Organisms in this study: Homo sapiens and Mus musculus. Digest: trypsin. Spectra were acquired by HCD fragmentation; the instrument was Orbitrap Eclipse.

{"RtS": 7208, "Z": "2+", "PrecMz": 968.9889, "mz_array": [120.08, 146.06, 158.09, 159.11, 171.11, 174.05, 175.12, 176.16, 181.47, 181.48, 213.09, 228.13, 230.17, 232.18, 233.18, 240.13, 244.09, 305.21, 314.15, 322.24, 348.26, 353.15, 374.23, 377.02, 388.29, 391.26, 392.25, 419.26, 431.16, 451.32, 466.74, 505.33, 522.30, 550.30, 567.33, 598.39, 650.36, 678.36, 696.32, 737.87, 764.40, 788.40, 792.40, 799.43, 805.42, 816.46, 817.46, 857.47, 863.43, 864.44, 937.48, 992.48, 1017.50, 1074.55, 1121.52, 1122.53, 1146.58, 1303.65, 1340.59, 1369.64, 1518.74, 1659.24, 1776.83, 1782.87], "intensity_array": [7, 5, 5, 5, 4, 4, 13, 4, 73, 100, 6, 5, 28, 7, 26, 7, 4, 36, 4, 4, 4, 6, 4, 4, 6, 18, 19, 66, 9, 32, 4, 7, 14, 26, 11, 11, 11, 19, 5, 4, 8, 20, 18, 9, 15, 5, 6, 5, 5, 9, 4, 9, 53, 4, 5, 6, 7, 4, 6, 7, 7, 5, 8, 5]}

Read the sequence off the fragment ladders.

A neutral mass of 1935.963 Da follows from the precursor at m/z 968.9889 with charge 2+.

We read the y series from the C-terminus, starting from water plus a proton (19.018):
y1 451.32: +432.30 = K(+304.21)
y2 598.39: +147.07 = F
y? 816.46: +218.07 = possibly A + M(+15.99), or M + S (order not shown)
y? 1074.55: +258.09 = maybe E + E
Last y ion to MH+: 862.42 = a gap (residues unknown)

b ions in order from the N-terminus, measured from a proton (1.007):
b1 419.26: +418.25 = N with the terminal +304.21
b2 550.30: +131.04 = M
b3 678.36: +128.06 = Q
b4 792.40: +114.04 = N
b5 863.43: +71.03 = A
b6 992.48: +129.05 = E
b7 1121.52: +129.04 = E
Step from the last b ion to MH+ less water: 797.44 = a gap (residues unknown)

From these steps alone: (+304.21)-NMQNAEE<218.07>FK(+304.21).

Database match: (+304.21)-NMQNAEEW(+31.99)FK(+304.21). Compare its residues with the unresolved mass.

218.07 Da is W(+31.99), whose residues add up to 218.069.
Calculated mass 1935.965 Da; observed 1935.963 Da.

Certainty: 90%
Peak annotations: 120.08: imm. F | 305.21: whole tag | 314.15: internal QNA | 391.26: a1 | 419.26: b1 | 451.32: y1 | 522.30: a2 | 550.30: b2 | 598.39: y2 | 650.36: a3 | 678.36: b3 | 764.40: a4 | 792.40: b4 | 799.43: y3-17 | 816.46: y3 | 863.43: b5 | 992.48: b6 | 1074.55: y5 | 1121.52: b7 | 1122.53: b7 iso1